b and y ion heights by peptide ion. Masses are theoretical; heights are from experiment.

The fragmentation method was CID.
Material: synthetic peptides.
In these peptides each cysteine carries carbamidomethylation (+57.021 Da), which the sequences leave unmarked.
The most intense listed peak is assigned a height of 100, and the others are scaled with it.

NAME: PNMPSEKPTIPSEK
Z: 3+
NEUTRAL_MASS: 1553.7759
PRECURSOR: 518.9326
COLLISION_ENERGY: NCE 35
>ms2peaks
147.113, 1 y1
212.103, 53 b2
230.624, 2 y4²⁺
276.155, 2 y2
287.166, 1 y5²⁺
343.143, 34 b3
363.187, 2 y3
386.216, 62 y7²⁺
392.687, 2 b7²⁺
440.196, 8 b4
441.213, 7 b8²⁺
450.263, 9 y8²⁺
460.240, 42 y4
491.737, 3 b9²⁺
527.228, 2 b5
548.279, 3 b10²⁺
558.301, 14 y10²⁺
573.324, 17 y5
596.805, 3 b11²⁺
606.827, 96 y11²⁺
640.321, 6 b12²⁺
656.271, 27 b6
672.347, 100 y12²⁺
674.372, 11 y6
704.842, 5 b13²⁺
729.369, 57 y13²⁺
771.425, 65 y7
784.366, 20 b7
881.419, 1 b8
899.520, 2 y8
982.466, 1 b9
1028.562, 1 y9
1095.550, 1 b10
1115.594, 1 y10
1212.647, 1 y11

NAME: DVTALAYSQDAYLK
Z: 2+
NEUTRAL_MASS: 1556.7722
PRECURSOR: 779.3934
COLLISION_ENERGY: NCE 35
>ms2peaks
260.197, 7 y2
316.150, 2 b3
387.187, 8 b4
412.711, 1 y7²⁺
423.260, 24 y3
494.243, 8 y8²⁺
494.297, 8 y4
500.271, 22 b5
529.761, 1 y9²⁺
571.309, 38 b6
586.303, 1 y10²⁺
609.324, 17 y5
621.822, 3 y11²⁺
672.346, 17 y12²⁺
721.880, 1 y13²⁺
734.372, 35 b7
737.383, 29 y6
821.404, 18 b8
824.415, 61 y7
949.463, 7 b9
987.478, 100 y8
1058.515, 74 y9
1064.490, 7 b10
1135.527, 25 b11
1171.599, 19 y10
1242.636, 5 y11
1298.590, 23 b12
1343.684, 2 y12
1411.674, 21 b13

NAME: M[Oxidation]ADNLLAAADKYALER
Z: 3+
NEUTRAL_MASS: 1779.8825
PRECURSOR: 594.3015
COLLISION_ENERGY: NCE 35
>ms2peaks
175.119, 1 y1
209.126, 1 y3²⁺
219.080, 5 b2
304.162, 1 y2
326.177, 2 y5²⁺
334.107, 3 b3
390.224, 9 y6²⁺
417.246, 11 y3
447.738, 3 y7²⁺
448.150, 5 b4
483.256, 8 y8²⁺
488.283, 10 y4
518.775, 17 y9²⁺
554.293, 19 y10²⁺
561.234, 13 b5
565.779, 9 b11²⁺
610.835, 41 y11²⁺
647.311, 4 b12²⁺
651.346, 10 y5
667.377, 13 y12²⁺
674.318, 5 b6
682.829, 2 b13²⁺
724.399, 35 y13²⁺
739.371, 2 b14²⁺
745.355, 2 b7
779.441, 4 y6
781.912, 100 y14²⁺
803.893, 3 b15²⁺
816.392, 2 b8
817.431, 32 y15²⁺
887.429, 1 b9
894.468, 2 y7
965.505, 1 y8
1002.456, 2 b10
1036.542, 1 y9
1107.579, 1 y10
1130.551, 1 b11
1293.614, 1 b12
1364.651, 1 b13

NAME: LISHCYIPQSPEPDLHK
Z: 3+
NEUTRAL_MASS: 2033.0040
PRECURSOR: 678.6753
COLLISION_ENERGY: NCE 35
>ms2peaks
199.132, 2 y3²⁺
226.137, 7 b4²⁺
227.175, 5 b2
284.172, 2 y2
305.171, 1 y5²⁺
306.152, 1 b5²⁺
314.207, 3 b3
369.693, 4 y6²⁺
387.684, 3 b6²⁺
397.256, 5 y3
418.219, 30 y7²⁺
444.226, 7 b7²⁺
451.266, 4 b4
461.735, 18 y8²⁺
556.781, 42 b9²⁺
574.291, 64 y10²⁺
600.298, 23 b10²⁺
609.336, 18 y5
611.297, 4 b5
630.833, 5 y11²⁺
648.824, 13 b11²⁺
712.364, 2 y12²⁺
713.345, 2 b12²⁺
738.378, 5 y6
774.360, 11 b6
792.380, 2 y13²⁺
819.385, 2 b14²⁺
835.431, 52 y7
875.927, 2 b15²⁺
887.444, 100 b7
904.425, 16 y15²⁺
922.463, 29 y8
944.457, 7 b16²⁺
984.497, 1 b8
1050.521, 2 y9
1112.556, 10 b9
1147.574, 9 y10
1199.588, 10 b10
1260.658, 1 y11
1296.641, 1 b11
1425.683, 1 b12
1583.752, 1 y13

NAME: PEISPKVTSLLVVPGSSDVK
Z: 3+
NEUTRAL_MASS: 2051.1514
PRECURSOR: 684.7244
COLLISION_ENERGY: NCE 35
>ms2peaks
227.103, 4 b2
246.181, 4 y2
268.140, 1 y5²⁺
340.187, 6 b3
345.177, 12 y7²⁺
361.208, 2 y3
376.221, 2 b7²⁺
394.711, 3 y8²⁺
427.219, 10 b4
444.245, 13 y9²⁺
448.240, 3 y4
470.261, 4 b9²⁺
524.271, 6 b5
526.803, 9 b10²⁺
535.272, 9 y5
557.329, 4 y11²⁺
583.345, 36 b11²⁺
592.294, 11 y6
632.879, 100 b12²⁺
652.366, 19 b6
689.346, 4 y7
700.903, 2 y14²⁺
730.940, 2 b14²⁺
751.435, 5 b7
764.951, 3 y15²⁺
788.415, 28 y8
802.967, 3 b16²⁺
813.477, 3 y16²⁺
846.483, 4 b17²⁺
852.483, 8 b8
856.993, 3 y17²⁺
887.483, 16 y9
903.996, 10 b18²⁺
913.535, 12 y18²⁺
939.515, 7 b9
953.530, 11 b19²⁺
978.057, 9 y19²⁺
1000.567, 4 y10
1052.599, 4 b10
1113.651, 1 y11
1165.683, 2 b11
1200.683, 1 y12
1264.751, 3 b12
1301.731, 1 y13
1363.820, 2 b13

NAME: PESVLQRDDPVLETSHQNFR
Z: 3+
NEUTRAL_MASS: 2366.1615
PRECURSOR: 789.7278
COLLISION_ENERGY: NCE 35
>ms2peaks
227.103, 2 b2
314.135, 5 b3
322.187, 5 y2
351.178, 10 y5²⁺
394.694, 8 y6²⁺
405.727, 2 b7²⁺
413.203, 4 b4
436.230, 14 y3
445.217, 10 y7²⁺
463.241, 3 b8²⁺
509.739, 4 y8²⁺
520.754, 18 b9²⁺
526.287, 4 b5
564.289, 29 y4
566.281, 19 y9²⁺
569.280, 3 b10²⁺
618.815, 20 b11²⁺
654.346, 4 b6
664.341, 100 y11²⁺
675.357, 14 b12²⁺
701.348, 43 y5
721.855, 14 y12²⁺
739.878, 14 b13²⁺
779.368, 5 y13²⁺
788.380, 1 y6
810.447, 6 b7
857.419, 5 y14²⁺
889.427, 40 y7
902.447, 12 b16²⁺
921.448, 9 y15²⁺
925.474, 12 b8
966.477, 15 b17²⁺
977.990, 8 y16²⁺
1018.470, 41 y8
1023.498, 13 b18²⁺
1027.524, 7 y17²⁺
1040.501, 86 b9
1097.032, 5 b19²⁺
1131.554, 29 y9
1137.553, 2 b10
1230.623, 2 y10
1236.622, 14 b11
1327.675, 17 y11
1349.706, 7 b12
1442.702, 1 y12
1478.749, 6 b13
1579.796, 1 b14
1666.828, 1 b15
1803.887, 1 b16

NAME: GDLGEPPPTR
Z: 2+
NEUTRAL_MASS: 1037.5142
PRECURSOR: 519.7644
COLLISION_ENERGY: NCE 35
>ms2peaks
173.056, 1 b2
175.119, 1 y1
276.167, 1 y2
284.166, 1 y5²⁺
286.140, 3 b3
343.161, 2 b4
348.687, 1 y6²⁺
373.219, 1 y3
377.198, 1 y7²⁺
433.740, 5 y8²⁺
470.272, 3 y4
472.204, 68 b5
491.254, 1 y9²⁺
567.325, 100 y5
569.257, 3 b6
666.309, 1 b7
696.367, 3 y6
753.389, 6 y7
763.362, 1 b8
864.410, 1 b9
866.473, 1 y8

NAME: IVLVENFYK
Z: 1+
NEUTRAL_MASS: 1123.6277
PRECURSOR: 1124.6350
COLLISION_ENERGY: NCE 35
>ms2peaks
326.244, 6 b3
425.312, 24 b4
457.245, 30 y3
554.355, 41 b5
571.287, 100 y4
668.398, 16 b6
700.330, 83 y5
799.398, 70 y6
815.466, 74 b7
912.483, 88 y7
978.529, 24 b8
1011.551, 8 y8

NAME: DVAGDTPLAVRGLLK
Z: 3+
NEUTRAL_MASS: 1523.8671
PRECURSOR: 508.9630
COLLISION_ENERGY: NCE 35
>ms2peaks
187.144, 10 y3²⁺
215.103, 8 b2
260.197, 1 y2
286.140, 2 b3
293.705, 1 y5²⁺
343.161, 1 b4
343.240, 1 y6²⁺
373.281, 1 y3
430.302, 1 y4
435.300, 1 y8²⁺
458.188, 1 b5
483.827, 1 y9²⁺
534.350, 1 y10²⁺
548.293, 1 b11²⁺
559.236, 1 b6
586.404, 1 y5
591.864, 2 y11²⁺
620.375, 17 y12²⁺
655.893, 100 y13²⁺
656.289, 100 b7
756.509, 1 y7
939.478, 1 b10
966.646, 1 y9
1067.693, 1 y10

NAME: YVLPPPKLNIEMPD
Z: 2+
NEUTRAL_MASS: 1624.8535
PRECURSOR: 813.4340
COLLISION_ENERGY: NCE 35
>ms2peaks
231.098, 4 y2
263.139, 3 b2
362.138, 3 y3
376.223, 3 b3
398.242, 1 b7²⁺
473.276, 1 b4
480.247, 1 y8²⁺
491.181, 1 y4
568.347, 1 b10²⁺
570.329, 1 b5
577.300, 2 y10²⁺
604.265, 1 y5
625.826, 100 y11²⁺
632.869, 3 b11²⁺
667.381, 1 b6
682.368, 29 y12²⁺
698.389, 12 b12²⁺
718.308, 1 y6
746.915, 4 b13²⁺
795.476, 8 b7
831.392, 1 y7
908.560, 1 b8
959.487, 1 y8
1022.603, 1 b9
1056.539, 1 y9
1135.687, 2 b10
1153.592, 4 y10
1250.645, 17 y11
1264.730, 5 b11
1363.729, 1 y12
1395.771, 31 b12
1462.797, 1 y13